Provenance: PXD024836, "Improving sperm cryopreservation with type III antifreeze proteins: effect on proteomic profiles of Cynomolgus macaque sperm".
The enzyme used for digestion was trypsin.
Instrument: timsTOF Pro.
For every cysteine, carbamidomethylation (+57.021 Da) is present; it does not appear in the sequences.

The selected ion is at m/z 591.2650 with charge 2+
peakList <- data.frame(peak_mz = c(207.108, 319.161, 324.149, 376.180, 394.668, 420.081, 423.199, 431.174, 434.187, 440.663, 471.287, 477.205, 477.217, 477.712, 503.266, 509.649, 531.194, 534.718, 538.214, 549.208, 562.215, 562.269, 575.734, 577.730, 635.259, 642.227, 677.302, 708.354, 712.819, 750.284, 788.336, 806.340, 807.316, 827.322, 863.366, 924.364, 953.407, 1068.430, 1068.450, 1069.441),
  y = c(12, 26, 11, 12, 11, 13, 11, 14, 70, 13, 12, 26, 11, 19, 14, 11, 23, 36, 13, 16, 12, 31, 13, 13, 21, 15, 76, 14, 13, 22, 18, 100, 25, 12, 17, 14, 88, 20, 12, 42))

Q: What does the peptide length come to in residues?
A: 10 residues.

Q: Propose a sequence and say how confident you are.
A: LDFEDKDGDK
Match probability: 99%

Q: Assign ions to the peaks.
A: 319.161 [y_3]; 376.180 [b_3]; 394.668 [y_7-H2O++]; 434.187 [y_4]; 477.217 [y_8++]; 534.718 [y_9++]; 562.269 [y_5]; 677.302 [y_6]; 788.336 [y_7-H2O]; 806.340 [y_7]; 863.366 [b_7]; 953.407 [y_8]; 1068.450 [y_9]